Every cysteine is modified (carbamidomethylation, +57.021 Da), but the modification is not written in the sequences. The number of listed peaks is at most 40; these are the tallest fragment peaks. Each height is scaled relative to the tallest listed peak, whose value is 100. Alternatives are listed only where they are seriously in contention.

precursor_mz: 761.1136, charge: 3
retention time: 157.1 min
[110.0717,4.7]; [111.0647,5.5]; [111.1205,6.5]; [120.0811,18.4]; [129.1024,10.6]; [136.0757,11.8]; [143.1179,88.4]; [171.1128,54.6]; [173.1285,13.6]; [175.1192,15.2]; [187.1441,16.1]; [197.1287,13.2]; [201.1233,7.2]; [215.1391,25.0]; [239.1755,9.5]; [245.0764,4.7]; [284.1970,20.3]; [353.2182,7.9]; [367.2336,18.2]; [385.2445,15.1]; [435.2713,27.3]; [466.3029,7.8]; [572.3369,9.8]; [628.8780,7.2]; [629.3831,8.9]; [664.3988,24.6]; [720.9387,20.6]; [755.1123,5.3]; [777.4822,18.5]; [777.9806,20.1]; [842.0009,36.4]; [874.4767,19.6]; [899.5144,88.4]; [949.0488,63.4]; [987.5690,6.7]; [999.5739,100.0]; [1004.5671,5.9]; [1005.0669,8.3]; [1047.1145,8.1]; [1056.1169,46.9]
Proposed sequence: GILTVDELLAIRIPLNDLFR (confident)
Formula: C105H177N27O29
Calculated monoisotopic mass: 2280.3206 Da
Precursor mass error: -0.7 ppm
Share of listed intensity explained: 92%
Cleavages seen: 14 of 19
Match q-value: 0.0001
Source protein: Lysosome-associated membrane glycoprotein 2 (LAMP2, P13473)
Location: 133-152
Neutral mass: 2280.319 Da
Order taken from the database: G1-I2, P14-D17, L18-F19
Peak labels: 120.0811 imm(F); 143.1179 a2; 171.1128 b2; 173.1285 int. TV-CO; 175.1192 y1; 187.1441 int. LT-CO; 197.1287 int. LT-H2O; 201.1233 int. TV; 215.1391 int. LT; 245.0764 int. DE; 284.1970 b3; 367.2336 b4-H2O; 385.2445 b4; 435.2713 y3; 466.3029 b5-H2O; 572.3369 y9++; 628.8780 y10++; 629.3831 y10++ 13C; 664.3988 y11++; 720.9387 y12++; 755.1123 prec-H2O+++; 777.4822 y13++; 777.9806 y13++ 13C; 842.0009 y14++; 874.4767 y7; 899.5144 y15++; 949.0488 y16++; 987.5690 y8; 999.5739 y17++; 1047.1145 y18-H2O++; 1056.1169 y18++

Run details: Taxon: Homo sapiens. Recorded for this sample: strain: LN308 glioblastoma cell line; material: conditioned medium (secretome); medium: serum-free DMEM; extract: ethanol-precipitated proteins, tryptic digest. The proteins had been digested by trypsin. Instrument and fragmentation method: Q Exactive, HCD.